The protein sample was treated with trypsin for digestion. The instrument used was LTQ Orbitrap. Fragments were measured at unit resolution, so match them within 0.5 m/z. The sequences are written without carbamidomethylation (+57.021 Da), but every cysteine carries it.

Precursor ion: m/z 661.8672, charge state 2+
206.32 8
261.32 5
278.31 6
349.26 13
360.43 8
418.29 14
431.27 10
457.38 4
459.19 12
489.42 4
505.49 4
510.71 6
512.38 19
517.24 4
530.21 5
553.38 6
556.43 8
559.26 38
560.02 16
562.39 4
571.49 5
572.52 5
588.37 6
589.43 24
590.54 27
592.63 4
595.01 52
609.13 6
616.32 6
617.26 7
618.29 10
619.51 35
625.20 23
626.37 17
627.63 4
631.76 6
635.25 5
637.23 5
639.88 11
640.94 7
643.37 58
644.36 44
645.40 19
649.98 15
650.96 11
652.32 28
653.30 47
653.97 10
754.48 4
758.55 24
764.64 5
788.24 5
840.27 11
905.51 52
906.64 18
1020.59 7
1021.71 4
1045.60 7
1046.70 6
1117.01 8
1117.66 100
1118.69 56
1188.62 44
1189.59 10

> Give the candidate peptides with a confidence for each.
K[Label:13C(6)]APDFVFYAPR[Label:13C(6)]
Posterior probability: 99%

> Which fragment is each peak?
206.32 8 b2
261.32 5 n/a
278.31 6 y2
349.26 13 y3
360.43 8 n/a
418.29 14 b4
431.27 10 n/a
457.38 4 n/a
459.19 12 n/a
489.42 4 n/a
505.49 4 n/a
510.71 6 n/a
512.38 19 y4
517.24 4 n/a
530.21 5 n/a
553.38 6 n/a
556.43 8 n/a
559.26 38 y9++
560.02 16 n/a
562.39 4 n/a
571.49 5 n/a
572.52 5 n/a
588.37 6 n/a
589.43 24 n/a
590.54 27 n/a
592.63 4 n/a
595.01 52 y10++
609.13 6 n/a
616.32 6 n/a
617.26 7 n/a
618.29 10 n/a
619.51 35 n/a
625.20 23 n/a
626.37 17 n/a
627.63 4 n/a
631.76 6 n/a
635.25 5 n/a
637.23 5 n/a
639.88 11 n/a
640.94 7 n/a
643.37 58 n/a
644.36 44 n/a
645.40 19 n/a
649.98 15 n/a
650.96 11 n/a
652.32 28 n/a
653.30 47 precursor-H2O++
653.97 10 n/a
754.48 4 n/a
758.55 24 y6
764.64 5 n/a
788.24 5 n/a
840.27 11 n/a
905.51 52 y7
906.64 18 y7 isotope
1020.59 7 y8
1021.71 4 y8 isotope
1045.60 7 b9
1046.70 6 b9 isotope
1117.01 8 n/a
1117.66 100 y9
1118.69 56 y9 isotope
1188.62 44 y10
1189.59 10 y10 isotope

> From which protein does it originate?
Moesin (Msn, P26041), residues 263 to 273 (shared; other genes: 2).